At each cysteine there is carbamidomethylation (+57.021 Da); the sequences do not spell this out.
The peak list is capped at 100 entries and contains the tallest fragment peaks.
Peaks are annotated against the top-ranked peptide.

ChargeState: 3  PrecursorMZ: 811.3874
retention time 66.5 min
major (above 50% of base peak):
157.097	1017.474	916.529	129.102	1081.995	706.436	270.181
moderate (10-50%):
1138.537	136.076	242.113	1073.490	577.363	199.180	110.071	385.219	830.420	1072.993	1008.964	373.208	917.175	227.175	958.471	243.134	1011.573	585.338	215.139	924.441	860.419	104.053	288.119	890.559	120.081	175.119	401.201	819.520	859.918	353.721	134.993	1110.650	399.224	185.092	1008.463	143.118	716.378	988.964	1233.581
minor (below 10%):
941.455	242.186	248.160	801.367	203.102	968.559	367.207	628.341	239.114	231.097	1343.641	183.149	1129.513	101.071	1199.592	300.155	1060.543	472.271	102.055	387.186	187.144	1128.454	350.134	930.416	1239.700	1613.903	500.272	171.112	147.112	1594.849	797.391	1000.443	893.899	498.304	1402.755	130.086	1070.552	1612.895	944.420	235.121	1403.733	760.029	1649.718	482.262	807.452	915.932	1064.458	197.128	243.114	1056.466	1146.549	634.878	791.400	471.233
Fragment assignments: y1 +K at 147.112, y2 +T at 248.160, y3 +H at 385.219, y4 +I at 498.304, y5 +S at 585.338, y6 +M at 716.378, y7 +N at 830.420, y8 +Q at 958.471, y10 +GM at 1146.549, y11 +S at 1233.581, y15++ at 859.918, y16++ +E at 924.441, y17++ +E at 988.964, y18++ +G at 1017.474, y19++ +E at 1081.995, y20++ +L at 1138.537, b1 +(+43.01)-L at 157.097, b2 +L at 270.181, b3 +E at 399.224, b7 at 801.367, b9 +RL at 1070.552, b10 +E at 1199.592, b12 +SG at 1343.641, y1-NH3 at 130.086, y3-H2O at 367.207, y8-NH3 at 941.455, y8-NH3++ at 471.233, y10-NH3 at 1129.513, y16-NH3++ at 915.932, y18-H2O++ at 1008.463, y18-NH3++ at 1008.964, y19-H2O++ at 1072.993, y19-NH3++ at 1073.490, a1 at 129.102, a2 at 242.186, int LE-CO at 215.139, int HT at 239.114, int LE at 243.134, int LEG at 300.155, int LESG at 387.186, immonium Q at 101.071, immonium E at 102.055, immonium M at 104.053, immonium H at 110.071, y15++ 13C at 860.419
Call: (+43.01)-LLEGEESRLESGMQNMSIHTK
Probability: 0.99
Modifications: carbamylation on the N-terminus
Error: -2.8 ppm
Share of listed intensity explained: 57%
Cleavages seen: 19 of 20
Measured neutral mass: 2431.140 Da
Order not fixed by the main ion series: R8-L9

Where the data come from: The sample comes from Homo sapiens. Sample conditions: run type: fraction series; material: ureter tissue; clinical group: healthy; extract: whole tissue protein extract, OFFGel isoelectric focusing prefractionation, tryptic digest; method: Q Exactive, 120 min reversed-phase gradient, DDA; fraction: OFFGel fraction 4. Enzyme used for proteolysis: trypsin. The fragmentation method was HCD.